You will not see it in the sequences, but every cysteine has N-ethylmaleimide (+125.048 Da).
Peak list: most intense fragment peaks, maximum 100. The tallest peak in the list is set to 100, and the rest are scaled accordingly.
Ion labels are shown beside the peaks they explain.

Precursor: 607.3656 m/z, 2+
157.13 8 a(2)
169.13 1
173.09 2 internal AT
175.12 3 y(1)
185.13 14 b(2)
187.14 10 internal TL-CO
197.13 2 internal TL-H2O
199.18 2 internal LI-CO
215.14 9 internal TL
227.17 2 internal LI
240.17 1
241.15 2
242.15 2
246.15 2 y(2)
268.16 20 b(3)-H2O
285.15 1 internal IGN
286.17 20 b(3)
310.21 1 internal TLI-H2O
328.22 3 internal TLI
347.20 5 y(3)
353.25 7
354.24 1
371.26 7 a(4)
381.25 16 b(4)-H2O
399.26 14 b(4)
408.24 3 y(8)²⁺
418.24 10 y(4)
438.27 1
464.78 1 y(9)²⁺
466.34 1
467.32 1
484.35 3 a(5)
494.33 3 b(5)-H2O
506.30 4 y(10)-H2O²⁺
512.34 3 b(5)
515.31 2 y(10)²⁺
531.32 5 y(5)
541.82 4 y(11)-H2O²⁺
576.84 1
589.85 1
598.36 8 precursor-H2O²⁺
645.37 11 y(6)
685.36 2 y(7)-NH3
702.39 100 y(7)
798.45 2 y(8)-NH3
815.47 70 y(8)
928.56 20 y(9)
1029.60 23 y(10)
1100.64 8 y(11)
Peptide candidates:
  IATLIGNLATAR (99%)
Chemical formula: C53H96N16O16
Intensity explained: 95%
Specificity: one end was not made by the enzyme

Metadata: The study's record names Yarrowia lipolytica and Rhodotorula toruloides. Sample details: strain: IFO0880; material: cells; method: label-free data-dependent acquisition, Orbitrap Fusion Lumos. Proteolytic enzyme: trypsin. Spectra were acquired by HCD fragmentation.